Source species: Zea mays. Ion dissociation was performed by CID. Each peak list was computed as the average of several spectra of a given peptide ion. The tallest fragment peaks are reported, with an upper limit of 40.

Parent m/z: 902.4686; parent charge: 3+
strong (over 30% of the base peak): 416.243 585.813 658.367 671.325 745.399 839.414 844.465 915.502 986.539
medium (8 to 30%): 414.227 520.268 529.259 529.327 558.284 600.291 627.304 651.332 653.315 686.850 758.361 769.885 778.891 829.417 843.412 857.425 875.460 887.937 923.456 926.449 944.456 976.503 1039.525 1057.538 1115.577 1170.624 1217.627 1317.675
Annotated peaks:
| m/z | ion |
|---|---|
| 416.24 | y_4 |
| 529.33 | y_5 +L |
| 658.37 | y_6 +E |
| 745.40 | y_7 +S |
| 844.47 | y_8 +V |
| 915.50 | y_9 +A |
| 986.54 | y_10 +A |
| 1115.58 | y_11 +E |
| 414.23 | b_4 |
| 529.26 | b_5 +D |
| 600.29 | b_6 +A |
| 671.33 | b_7 +A |
| 758.36 | b_8 +S |
| 857.43 | b_9 +V |
| 944.46 | b_10 +S |
| 1057.54 | b_11 +L |
| 1170.62 | b_12 +L |
| 653.32 | b_7-H2O |
| 839.41 | b_9-H2O |
| 926.45 | b_10-H2O |
| 1039.53 | b_11-H2O |
Best candidate: TALQDAASVSLLM(+15.99)ATTEAAVSELPATK (prob. 99%)
Modified residues: oxidation on M13
Intensity explained: 70%
Backbone bonds with an ion: 17 of 26
Order not shown by the fragments: T1-Q4, M13-T16, P24-K27